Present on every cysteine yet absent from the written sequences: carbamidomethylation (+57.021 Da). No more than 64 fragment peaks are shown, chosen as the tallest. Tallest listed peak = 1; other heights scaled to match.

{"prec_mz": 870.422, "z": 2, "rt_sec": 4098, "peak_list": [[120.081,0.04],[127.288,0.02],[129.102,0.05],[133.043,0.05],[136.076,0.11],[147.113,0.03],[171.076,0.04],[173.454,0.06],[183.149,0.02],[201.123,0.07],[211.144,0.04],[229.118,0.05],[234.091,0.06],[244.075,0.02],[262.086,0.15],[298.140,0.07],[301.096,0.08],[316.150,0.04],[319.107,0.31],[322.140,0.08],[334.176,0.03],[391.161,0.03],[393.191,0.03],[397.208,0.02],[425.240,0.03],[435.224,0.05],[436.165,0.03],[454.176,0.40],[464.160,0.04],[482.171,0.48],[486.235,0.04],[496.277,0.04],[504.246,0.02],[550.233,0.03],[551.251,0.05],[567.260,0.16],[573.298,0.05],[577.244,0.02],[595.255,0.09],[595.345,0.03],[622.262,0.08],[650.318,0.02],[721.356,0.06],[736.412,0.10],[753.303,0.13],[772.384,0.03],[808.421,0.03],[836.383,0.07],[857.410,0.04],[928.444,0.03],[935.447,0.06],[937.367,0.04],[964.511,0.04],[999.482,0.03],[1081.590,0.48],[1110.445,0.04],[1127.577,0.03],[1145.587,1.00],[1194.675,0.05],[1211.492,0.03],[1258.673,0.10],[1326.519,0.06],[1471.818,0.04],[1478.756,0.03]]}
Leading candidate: CTGYIPLVDAVM[+15.9949]DAAK
Confidence: 0.99
Mods: oxidation on M12; Chemical formula: C75H122N18O25S2; Matched intensity: 79%; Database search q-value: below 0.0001; Protein match: Aldehyde oxidoreductase (SMUL_2101, A0AA86AMD8); Location: 139-154; Protein's organism: Sulfurospirillum multivorans
Explained peaks: [(129.102, "y1-H2O"), (133.043, "a1"), (136.076, "imm Y"), (147.113, "y1"), (183.149, "internal IP-CO"), (201.123, "y2-NH3"), (211.144, "internal IP"), (234.091, "a2"), (244.075, "b2-H2O"), (262.086, "b2"), (301.096, "b3-H2O"), (319.107, "b3"), (322.140, "internal TGY"), (334.176, "internal GYI"), (425.240, "internal PLVD"), (435.224, "internal TGYI"), (454.176, "a4"), (464.160, "b4-H2O"), (482.171, "b4"), (496.277, "internal PLVDA"), (551.251, "y5"), (567.260, "a5"), (573.298, "y11++"), (577.244, "b5-H2O"), (595.255, "b5"), (595.345, "internal PLVDAV"), (650.318, "y6"), (721.356, "y7"), (772.384, "y8-CH4SO"), (836.383, "y8"), (935.447, "y9"), (1081.590, "y11-CH4SO"), (1127.577, "y11-H2O"), (1145.587, "y11"), (1194.675, "y12-CH4SO"), (1258.673, "y12"), (1478.756, "y14")]

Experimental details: Organisms in this study: Sulfurospirillum multivorans and Sulfurospirillum cavolei NBRC 109482. Conditions of this sample: material: cells; extract: crude extract, short SDS gel cleanup. The protein sample was treated with trypsin for digestion. These are HCD spectra acquired on Orbitrap Fusion.